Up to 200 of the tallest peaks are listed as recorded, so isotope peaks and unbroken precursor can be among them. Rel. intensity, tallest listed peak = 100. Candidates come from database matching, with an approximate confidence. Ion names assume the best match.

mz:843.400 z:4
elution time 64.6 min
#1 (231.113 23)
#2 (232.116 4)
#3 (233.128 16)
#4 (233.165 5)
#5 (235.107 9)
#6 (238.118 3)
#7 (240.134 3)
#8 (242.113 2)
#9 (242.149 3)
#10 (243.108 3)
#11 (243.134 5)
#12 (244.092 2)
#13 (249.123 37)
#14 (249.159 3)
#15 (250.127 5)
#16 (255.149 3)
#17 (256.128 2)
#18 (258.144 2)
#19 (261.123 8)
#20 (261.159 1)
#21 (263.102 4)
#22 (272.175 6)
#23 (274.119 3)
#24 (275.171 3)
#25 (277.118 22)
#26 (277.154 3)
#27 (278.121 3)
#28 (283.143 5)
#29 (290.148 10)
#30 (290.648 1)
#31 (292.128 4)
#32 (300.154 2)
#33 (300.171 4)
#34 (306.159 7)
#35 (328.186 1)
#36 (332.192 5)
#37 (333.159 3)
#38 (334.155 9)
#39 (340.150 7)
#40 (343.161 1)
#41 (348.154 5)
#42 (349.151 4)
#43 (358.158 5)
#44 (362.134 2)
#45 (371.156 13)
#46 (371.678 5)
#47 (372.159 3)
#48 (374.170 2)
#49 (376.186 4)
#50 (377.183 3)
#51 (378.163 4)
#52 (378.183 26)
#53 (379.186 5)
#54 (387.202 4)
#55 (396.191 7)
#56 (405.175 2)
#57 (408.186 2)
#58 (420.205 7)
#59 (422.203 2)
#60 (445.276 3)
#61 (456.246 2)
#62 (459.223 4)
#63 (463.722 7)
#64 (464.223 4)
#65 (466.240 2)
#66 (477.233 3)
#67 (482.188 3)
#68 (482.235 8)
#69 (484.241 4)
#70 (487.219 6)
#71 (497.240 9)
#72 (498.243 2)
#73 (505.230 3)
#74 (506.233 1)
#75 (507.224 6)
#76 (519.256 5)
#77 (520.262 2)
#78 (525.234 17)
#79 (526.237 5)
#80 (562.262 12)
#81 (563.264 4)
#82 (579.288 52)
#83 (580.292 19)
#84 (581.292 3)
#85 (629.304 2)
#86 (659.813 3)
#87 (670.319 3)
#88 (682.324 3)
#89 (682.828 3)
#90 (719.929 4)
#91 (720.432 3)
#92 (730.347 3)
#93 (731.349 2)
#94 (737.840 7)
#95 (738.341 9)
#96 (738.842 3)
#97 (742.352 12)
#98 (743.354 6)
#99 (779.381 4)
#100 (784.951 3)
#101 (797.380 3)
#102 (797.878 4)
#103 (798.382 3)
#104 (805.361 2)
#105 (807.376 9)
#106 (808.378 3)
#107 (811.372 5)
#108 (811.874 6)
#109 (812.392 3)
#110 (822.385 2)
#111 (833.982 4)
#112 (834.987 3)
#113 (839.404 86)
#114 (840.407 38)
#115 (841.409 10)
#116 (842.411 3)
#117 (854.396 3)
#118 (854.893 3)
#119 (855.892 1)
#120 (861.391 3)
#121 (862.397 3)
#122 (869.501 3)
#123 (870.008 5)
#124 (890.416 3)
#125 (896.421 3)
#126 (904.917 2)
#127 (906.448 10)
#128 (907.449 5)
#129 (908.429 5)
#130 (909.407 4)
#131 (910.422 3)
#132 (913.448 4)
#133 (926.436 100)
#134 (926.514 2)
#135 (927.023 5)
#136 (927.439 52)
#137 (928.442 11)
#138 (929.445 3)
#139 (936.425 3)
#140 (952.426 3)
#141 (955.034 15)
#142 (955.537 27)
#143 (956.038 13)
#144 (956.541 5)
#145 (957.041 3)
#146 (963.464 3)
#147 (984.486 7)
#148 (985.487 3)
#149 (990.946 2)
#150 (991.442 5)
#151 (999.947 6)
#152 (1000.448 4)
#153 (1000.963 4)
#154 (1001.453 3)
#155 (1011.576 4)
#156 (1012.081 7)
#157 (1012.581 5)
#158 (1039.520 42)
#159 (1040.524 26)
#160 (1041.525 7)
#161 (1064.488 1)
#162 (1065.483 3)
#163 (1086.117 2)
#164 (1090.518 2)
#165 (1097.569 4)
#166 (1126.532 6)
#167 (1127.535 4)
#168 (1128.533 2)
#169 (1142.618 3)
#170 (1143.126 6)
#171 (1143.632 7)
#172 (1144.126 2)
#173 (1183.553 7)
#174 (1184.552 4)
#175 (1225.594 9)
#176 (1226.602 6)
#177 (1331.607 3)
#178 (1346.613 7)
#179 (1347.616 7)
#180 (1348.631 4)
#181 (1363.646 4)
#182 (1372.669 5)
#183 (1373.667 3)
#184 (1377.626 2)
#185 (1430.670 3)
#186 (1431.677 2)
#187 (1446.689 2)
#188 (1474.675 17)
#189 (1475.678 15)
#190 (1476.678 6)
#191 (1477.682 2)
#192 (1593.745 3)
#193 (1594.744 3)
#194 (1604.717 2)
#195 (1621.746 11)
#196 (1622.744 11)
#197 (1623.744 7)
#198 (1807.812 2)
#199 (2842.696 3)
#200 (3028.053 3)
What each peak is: 482.235 y4+ | 579.288 y5+ | 290.148 y5++ | 742.352 y6+ | 371.678 y6++ | 839.404 y7+ | 420.205 y7++ | 926.436 y8+ | 463.722 y8++ | 1039.520 y9+ | 1225.594 y10+ | 1372.669 y11+ | 249.123 b2+ | 396.191 b3+ | 525.234 b4+ | 1331.607 b11+ | 1430.670 b12+ | 854.396 b15++ | 999.947 b17++ | 408.186 y3-NH3+ | 464.223 y4-H2O+ | 562.262 y5-NH3+ | 822.385 y7-NH3+ | 908.429 y8-H2O+ | 909.407 y8-NH3+ | 231.113 b2-H2O+ | 378.183 b3-H2O+ | 507.224 b4-H2O+ | 990.946 b17-H2O++ | 991.442 b17-NH3++ | 1064.488 b18-H2O++ | 497.240 a4+ | 233.128 int. PY-CO | 238.118 int. PSA-H2O | 242.113 int. PGS | 256.128 int. PSA | 261.123 int. PY | 272.175 int. LW-CO | 277.118 int. FE | 292.128 int. YQ | 300.154 int. ADL | 300.171 int. LW | 306.159 int. FW-CO | 334.155 int. FW | 348.154 int. SPY | 349.151 int. GYQ | 371.156 int. PSAD | 374.170 int. FEP | 377.183 int. VGYG | 378.163 int. TFE | 387.202 int. WIS | 405.175 int. YPGS | 484.241 int. PSADL | 670.319 int. PSADLW | 232.116 b2-H2O+ isotope | 250.127 b2+ isotope | 278.121 int. FE isotope | 290.648 y5++ isotope | 372.159 int. PSAD isotope | 379.186 b3-H2O+ isotope | 498.243 a4+ isotope | 526.237 b4+ isotope | 563.264 y5-NH3+ isotope | 580.292 y5+ isotope | 581.292 y5+ 2nd isotope | 743.354 y6+ isotope | 840.407 y7+ isotope | 841.409 y7+ 2nd isotope | 842.411 y7+ 3rd isotope | 854.893 b15++ isotope | 927.439 y8+ isotope | 928.442 y8+ 2nd isotope | 929.445 y8+ 3rd isotope | 1000.448 b17++ isotope | 1040.524 y9+ isotope | 1041.525 y9+ 2nd isotope | 1226.602 y10+ isotope | 1373.667 y11+ isotope | 1431.677 b12+ isotope
Interpretation: FTFEPSADLWHVGYGYQFWISPYPGSYR
Assignment confidence: strong
Modified residues: none; Calculated mass: 3369.5560 Da; Bonds covered: 14 of 27; Protein's organism: Roseburia intestinalis; Order not fixed by the main ion series: F1-T2, P5-H11, G13-G15, Y16-Q17, G25-R28

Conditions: The sample was sourced from Roseburia intestinalis L1-82. Sample details: strain: L1-82; genome: PRJNA30005; medium: YCFA with 0.5% glucose; time: mid-exponential phase. Digestion protease: trypsin. MS/MS on Q Exactive, fragmentation by HCD.